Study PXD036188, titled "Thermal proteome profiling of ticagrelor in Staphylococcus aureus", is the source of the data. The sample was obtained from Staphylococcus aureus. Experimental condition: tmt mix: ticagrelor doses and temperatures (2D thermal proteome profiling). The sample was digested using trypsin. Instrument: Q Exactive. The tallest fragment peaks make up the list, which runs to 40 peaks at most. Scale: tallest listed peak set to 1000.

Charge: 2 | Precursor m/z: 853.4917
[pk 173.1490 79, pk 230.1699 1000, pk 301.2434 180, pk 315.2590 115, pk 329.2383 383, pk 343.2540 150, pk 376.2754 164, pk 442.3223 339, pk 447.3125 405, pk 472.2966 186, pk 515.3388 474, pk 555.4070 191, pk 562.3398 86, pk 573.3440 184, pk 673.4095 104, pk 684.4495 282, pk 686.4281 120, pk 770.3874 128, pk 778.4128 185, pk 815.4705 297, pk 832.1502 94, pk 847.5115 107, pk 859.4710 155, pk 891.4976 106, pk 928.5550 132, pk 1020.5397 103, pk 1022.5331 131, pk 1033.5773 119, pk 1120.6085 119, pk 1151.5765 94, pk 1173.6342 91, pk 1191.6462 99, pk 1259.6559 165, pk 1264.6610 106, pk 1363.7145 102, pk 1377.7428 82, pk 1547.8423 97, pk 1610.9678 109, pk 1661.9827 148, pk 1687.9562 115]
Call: [TMT6plex]-IETIEISEDAK[TMT6plex], highly likely
Calculated mass: 1704.9551 Da
Error: +8.0 ppm
Explained intensity: 48%
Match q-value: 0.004
Organism: Staphylococcus aureus
Order not shown by the fragments: S7-E8
Peak annotations:
m/z 230.1699: intact tag
m/z 315.2590: a1
m/z 343.2540: b1
m/z 376.2754: y1
m/z 447.3125: y2
m/z 472.2966: b2
m/z 562.3398: y3
m/z 573.3440: b3
m/z 686.4281: b4
m/z 778.4128: y5
m/z 815.4705: b5
m/z 891.4976: y6
m/z 928.5550: b6
m/z 1020.5397: y7
m/z 1259.6559: b9
m/z 1363.7145: y10